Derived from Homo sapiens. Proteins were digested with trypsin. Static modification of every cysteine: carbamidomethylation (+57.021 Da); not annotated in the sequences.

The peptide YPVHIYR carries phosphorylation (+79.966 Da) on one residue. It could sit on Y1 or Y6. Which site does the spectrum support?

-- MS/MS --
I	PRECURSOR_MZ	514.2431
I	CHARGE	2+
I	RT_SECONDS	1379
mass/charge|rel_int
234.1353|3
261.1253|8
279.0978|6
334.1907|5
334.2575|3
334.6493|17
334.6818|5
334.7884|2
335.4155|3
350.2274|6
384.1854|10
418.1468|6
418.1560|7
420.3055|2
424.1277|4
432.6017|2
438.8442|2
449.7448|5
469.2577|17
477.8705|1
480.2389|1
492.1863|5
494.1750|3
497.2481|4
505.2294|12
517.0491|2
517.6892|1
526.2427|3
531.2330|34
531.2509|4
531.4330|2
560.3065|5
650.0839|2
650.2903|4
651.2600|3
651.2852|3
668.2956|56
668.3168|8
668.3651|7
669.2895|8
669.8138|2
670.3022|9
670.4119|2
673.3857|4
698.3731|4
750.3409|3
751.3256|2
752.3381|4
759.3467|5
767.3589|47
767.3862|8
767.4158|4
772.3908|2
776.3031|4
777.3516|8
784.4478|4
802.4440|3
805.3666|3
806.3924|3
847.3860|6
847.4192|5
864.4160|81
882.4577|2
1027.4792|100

Modified at Y6: YPVHIY[Phospho]R. Fits Y6, not Y1: y4 at 668.2956, y5 at 767.3589 and y6 at 864.4160.

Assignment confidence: firm
Marked peaks: 261.1253 is b2; 334.6493 is y4^2; 384.1854 is y5^2; 418.1468 is y2; 469.2577 is a4; 497.2481 is b4; 505.2294 is precursor-H2O^2; 531.2330 is y3; 651.2600 is y4-NH3; 668.2956 is y4; 750.3409 is y5-NH3; 767.3589 is y5; 847.3860 is y6-NH3; 864.4160 is y6; 1027.4792 is precursor